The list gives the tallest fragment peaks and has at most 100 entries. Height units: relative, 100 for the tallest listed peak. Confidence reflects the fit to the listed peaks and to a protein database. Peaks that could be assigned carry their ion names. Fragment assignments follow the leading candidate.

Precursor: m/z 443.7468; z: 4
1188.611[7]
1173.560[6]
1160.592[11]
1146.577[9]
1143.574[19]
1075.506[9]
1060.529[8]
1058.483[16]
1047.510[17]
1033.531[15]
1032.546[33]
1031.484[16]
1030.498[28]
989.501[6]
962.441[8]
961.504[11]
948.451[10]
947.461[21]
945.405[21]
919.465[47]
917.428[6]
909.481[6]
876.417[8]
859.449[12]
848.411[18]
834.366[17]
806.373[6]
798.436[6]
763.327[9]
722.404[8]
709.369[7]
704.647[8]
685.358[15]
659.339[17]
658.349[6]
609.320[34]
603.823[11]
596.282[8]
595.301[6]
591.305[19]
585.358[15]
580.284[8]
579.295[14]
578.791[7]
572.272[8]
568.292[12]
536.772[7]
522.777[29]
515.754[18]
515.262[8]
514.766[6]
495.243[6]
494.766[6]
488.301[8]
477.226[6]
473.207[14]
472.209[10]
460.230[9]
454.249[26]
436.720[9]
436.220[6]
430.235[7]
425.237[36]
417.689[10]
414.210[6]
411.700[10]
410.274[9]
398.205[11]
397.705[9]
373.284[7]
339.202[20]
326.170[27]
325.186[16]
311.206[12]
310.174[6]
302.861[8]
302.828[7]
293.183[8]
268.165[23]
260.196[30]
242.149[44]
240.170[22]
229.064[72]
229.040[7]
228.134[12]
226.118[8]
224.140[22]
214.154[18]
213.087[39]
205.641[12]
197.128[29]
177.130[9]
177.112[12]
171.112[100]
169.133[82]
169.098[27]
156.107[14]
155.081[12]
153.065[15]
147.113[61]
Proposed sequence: no peptide assigned

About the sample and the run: The sample analysed here came from Homo sapiens. Sample details: strain: A549; material: cells; extract: streptavidin pull-down of biotinylated proteins. Digestion of the proteins employed trypsin. Spectra from Q Exactive HF, fragmentation method HCD.